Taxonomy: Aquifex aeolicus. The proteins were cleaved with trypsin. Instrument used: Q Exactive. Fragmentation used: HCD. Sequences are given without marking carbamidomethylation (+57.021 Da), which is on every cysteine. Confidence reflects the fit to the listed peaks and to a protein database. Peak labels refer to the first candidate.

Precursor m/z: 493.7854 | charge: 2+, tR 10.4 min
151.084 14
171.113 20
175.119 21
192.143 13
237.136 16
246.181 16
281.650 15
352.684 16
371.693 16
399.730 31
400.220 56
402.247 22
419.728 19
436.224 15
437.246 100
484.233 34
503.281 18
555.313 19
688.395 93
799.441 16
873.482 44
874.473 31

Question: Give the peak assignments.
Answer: y2 = 246.181, y4 = 503.281, y6 = 688.395, y8 = 873.482, y8^2 = 437.246, b2 = 171.113, y7-17 = 799.441, y7-18^2 = 399.730, y7-17^2 = 400.220

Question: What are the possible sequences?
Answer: LGQGKEQVK
P(correct): 0.95

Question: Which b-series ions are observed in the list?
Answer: b2.